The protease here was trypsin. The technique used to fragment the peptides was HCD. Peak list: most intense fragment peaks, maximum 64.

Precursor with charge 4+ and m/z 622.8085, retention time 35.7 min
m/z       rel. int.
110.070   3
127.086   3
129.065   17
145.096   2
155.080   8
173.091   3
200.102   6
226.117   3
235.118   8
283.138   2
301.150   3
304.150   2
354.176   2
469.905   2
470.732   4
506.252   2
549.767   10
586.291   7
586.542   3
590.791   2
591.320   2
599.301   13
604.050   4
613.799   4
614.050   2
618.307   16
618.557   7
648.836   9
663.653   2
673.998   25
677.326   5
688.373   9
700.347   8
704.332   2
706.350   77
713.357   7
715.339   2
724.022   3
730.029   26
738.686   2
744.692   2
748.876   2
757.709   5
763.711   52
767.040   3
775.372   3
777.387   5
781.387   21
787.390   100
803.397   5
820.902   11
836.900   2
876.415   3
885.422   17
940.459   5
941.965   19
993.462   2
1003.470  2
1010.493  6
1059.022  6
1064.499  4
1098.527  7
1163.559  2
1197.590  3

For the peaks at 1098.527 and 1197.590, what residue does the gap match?
The two peaks differ by 99.063; this matches valine (V), residue mass 99.068.

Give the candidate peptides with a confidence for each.
GAATAPHLESGAEVVSAHDGVNRDK - almost certain, 99%

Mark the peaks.
688.37 y6; 803.40 y7; 940.46 y8; 470.73 y8^2; 506.25 y9^2; 1098.53 y10; 549.77 y10^2; 1197.59 y11; 599.30 y11^2; 648.84 y12^2; 713.36 y13^2; 748.88 y14^2; 777.39 y15^2; 820.90 y16^2; 885.42 y17^2; 941.97 y18^2; 1010.49 y19^2; 674.00 y19^3; 1059.02 y20^2; 706.35 y20^3; 730.03 y21^3; 763.71 y22^3; 787.39 y23^3; 129.07 b2; 200.10 b3; 301.15 b4; 590.79 y11-NH3^2; 876.42 y17-H2O^2; 283.14 b4-H2O; 354.18 b5-H2O; 618.31 precursor-H2O^4; 618.56 precursor-NH3^4; 145.10 internal AT-CO; 155.08 internal AT-H2O; 173.09 internal AT; 235.12 internal PH; 110.07 immonium H

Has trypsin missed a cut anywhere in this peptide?
Yes, 1; the enzyme did not cut after R23.

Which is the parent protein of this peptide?
RHTO0S27e01574g1_1 (RHTO0S_27e01574g, A0A061BHT4, Rhodotorula toruloides), residues 20 to 44 (shared; other genes: 1).

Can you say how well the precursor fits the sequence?
That is an error of -2.1 ppm, since the calculated m/z is 622.8098.